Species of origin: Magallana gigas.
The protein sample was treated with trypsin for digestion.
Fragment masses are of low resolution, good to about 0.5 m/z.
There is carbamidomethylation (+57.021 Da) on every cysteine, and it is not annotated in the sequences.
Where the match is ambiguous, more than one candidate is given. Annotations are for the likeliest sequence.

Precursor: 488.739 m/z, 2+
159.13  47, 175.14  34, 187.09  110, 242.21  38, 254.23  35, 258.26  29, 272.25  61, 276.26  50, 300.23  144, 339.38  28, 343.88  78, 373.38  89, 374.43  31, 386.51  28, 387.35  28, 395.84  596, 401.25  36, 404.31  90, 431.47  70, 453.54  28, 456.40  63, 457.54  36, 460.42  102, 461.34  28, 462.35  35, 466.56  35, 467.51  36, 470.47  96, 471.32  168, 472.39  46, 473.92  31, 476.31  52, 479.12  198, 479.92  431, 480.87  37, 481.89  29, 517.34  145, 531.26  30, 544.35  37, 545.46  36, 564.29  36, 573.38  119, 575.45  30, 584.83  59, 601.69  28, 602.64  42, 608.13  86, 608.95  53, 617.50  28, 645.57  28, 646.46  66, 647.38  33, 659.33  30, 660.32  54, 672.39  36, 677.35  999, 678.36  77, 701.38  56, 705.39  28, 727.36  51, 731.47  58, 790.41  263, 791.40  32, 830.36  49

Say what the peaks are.
159.13 (a2), 187.09 (b2), 258.26 (y2-H2O), 272.25 (a3), 276.26 (y2), 300.23 (b3), 395.84 (y6(2+)), 404.31 (y3), 460.42 (b4), 461.34 (b4 isotope), 479.92 (prec-H2O(2+)), 517.34 (y4), 573.38 (b5), 659.33 (y5-H2O), 660.32 (y5-NH3), 677.35 (y5), 678.36 (y5 isotope), 701.38 (b6), 790.41 (y6), 791.40 (y6 isotope), 830.36 (b7)

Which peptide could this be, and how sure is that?
- DAICLQEK | 0.90

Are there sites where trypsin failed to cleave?
Zero.